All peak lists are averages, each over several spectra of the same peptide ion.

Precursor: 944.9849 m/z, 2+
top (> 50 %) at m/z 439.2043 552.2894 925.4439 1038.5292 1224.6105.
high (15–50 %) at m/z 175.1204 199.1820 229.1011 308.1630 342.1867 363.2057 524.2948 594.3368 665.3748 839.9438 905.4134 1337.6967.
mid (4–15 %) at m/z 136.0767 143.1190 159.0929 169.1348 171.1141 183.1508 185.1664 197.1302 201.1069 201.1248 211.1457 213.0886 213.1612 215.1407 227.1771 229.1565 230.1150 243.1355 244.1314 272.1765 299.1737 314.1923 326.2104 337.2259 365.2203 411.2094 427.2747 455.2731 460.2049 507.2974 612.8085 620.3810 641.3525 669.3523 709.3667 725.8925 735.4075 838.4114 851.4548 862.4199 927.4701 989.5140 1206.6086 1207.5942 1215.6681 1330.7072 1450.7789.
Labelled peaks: 175.12 [y1 +R], 594.34 [y4 +YQK], 709.37 [y5 +D], 838.41 [y6 +E], 925.44 [y7 +S], 1038.53 [y8 +L], 1224.61 [y9 +W], 612.81 [y9²⁺], 1337.70 [y10 +L], 669.35 [y10²⁺], 1450.78 [y11 +L], 725.89 [y11²⁺], 839.94 [y13²⁺ +PM], 308.16 [b3 +Q[Gln->pyro-Glu]VP], 439.20 [b4 +M], 552.29 [b5 +L], 665.37 [b6 +L], 851.45 [b7 +W], 1206.61 [y9-H2O], 1207.59 [y9-NH3], 411.21 [a4], 524.29 [a5], 169.13 [internal-VP-CO], 197.13 [internal-VP], 199.18 [internal-LL-CO], 201.11 [internal-PM-CO], 201.12 [internal-LS], 227.18 [internal-LL], 229.10 [internal-PM], 342.19 [internal-PML], 455.27 [internal-PMLL], 641.35 [internal-PMLLW], 136.08 [Imm-Y], 159.09 [Imm-W]
Sequence: Q[Gln->pyro-Glu]VPMLLWLSEDYQKR
Reliability: confident
From protein: Phosphoethanolamine transferase EptA (eptA, P30845); Location: 481-495; Order not shown by the fragments: Q1-V2, Y12-K14

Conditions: Sample source (organism): Escherichia coli. Fragment ions were generated by HCD.